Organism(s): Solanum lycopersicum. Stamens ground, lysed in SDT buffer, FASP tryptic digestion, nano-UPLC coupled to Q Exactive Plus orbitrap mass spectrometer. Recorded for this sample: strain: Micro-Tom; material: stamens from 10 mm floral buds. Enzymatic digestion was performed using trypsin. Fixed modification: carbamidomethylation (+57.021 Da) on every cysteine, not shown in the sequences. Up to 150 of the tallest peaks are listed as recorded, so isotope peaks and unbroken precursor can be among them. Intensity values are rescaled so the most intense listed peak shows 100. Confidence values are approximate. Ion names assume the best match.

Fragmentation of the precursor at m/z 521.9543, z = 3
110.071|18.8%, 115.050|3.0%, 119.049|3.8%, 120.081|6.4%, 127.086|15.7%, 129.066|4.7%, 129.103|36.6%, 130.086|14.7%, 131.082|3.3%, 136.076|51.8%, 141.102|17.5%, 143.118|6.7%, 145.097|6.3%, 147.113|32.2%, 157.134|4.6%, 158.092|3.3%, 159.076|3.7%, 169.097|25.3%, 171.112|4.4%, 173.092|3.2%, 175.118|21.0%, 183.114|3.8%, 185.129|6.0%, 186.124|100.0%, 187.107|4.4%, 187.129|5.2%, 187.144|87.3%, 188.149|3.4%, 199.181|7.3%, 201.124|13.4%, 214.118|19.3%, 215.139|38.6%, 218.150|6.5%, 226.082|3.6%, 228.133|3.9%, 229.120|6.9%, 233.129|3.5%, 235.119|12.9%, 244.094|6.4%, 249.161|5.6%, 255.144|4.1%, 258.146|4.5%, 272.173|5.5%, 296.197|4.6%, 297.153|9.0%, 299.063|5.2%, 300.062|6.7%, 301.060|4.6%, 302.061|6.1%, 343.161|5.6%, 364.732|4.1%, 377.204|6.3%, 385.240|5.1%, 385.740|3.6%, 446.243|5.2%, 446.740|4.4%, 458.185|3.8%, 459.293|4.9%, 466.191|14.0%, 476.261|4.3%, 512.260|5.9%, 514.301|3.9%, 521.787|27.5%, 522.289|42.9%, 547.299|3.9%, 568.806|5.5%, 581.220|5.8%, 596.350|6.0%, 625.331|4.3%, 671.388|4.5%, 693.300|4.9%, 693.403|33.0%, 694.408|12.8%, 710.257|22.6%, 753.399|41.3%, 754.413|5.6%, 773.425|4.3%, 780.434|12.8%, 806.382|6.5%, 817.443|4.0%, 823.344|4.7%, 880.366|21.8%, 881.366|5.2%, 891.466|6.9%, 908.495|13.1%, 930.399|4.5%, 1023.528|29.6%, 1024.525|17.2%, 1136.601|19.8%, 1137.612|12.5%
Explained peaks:
- y1, 147.113
- y2, 218.150
- y4, 459.293
- y5, 596.350
- y6, 693.403
- y7, 780.434
- y8, 908.495
- y9, 1023.528
- y9(2+), 512.260
- y10, 1136.601
- y10(2+), 568.806
- b2, 214.118
- y1-H2O, 129.103
- y1-NH3, 130.086
- y2-NH3, 201.124
- y8-NH3, 891.466
- b3-H2O, 297.153
- a2, 186.124
- PHQL internal, 476.261
- PHQLA internal, 547.299
- imm. H, 110.071
- a2 isotope, 187.129
- y6 isotope, 694.408
- y9 isotope, 1024.525
- y10 isotope, 1137.612
Interpretation: NVTILDQSPHQLAK, probability 0.65; or NVTIIDQSPHQLAK, probability 0.30
Leucine and isoleucine cannot be told apart here.
Neutral mass: 1562.841 Da